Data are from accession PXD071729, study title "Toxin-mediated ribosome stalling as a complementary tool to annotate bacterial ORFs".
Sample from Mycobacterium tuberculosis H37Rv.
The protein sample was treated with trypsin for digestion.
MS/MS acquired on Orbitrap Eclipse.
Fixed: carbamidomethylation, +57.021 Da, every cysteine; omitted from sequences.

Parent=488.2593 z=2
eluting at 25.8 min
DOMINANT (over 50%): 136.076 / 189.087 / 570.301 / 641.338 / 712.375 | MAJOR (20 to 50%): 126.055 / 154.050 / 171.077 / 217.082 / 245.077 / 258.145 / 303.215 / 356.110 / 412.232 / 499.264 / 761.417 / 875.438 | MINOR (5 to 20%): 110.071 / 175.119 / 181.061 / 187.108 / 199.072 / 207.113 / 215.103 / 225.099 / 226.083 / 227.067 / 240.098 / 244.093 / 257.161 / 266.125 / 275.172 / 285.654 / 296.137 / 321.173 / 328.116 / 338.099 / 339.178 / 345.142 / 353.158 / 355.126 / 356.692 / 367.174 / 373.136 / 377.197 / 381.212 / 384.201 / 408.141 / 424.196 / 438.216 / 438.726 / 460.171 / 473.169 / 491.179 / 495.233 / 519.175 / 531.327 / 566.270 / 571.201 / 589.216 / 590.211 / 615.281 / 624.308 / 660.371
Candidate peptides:
1. VDTEIDKR: 0.90
Modifications: none
Molecular formula: C40H70N12O16
Calculated monoisotopic mass: 974.5033 Da
Cleavages seen: 6 of 7
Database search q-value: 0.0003
Protein's organism: Mycobacterium tuberculosis
Neutral mass: 974.504 Da
Order taken from the database: I5-D6
Annotation:
  303.22 y2
  761.42 y6
  257.16 y4-H2O++
  381.21 y6++
  531.33 y4
  215.10 b2
  660.37 y5
  175.12 y1
  438.73 y7++
  187.11 a2
Likely also present: SEQDEYAAASHQK [z=3] - b2 217.08, y2 275.17, b3 345.14, y3 412.23, b4 460.17, y4 499.26, y5 570.30, b5 589.22, y6 641.34, y7 712.38, y8 875.44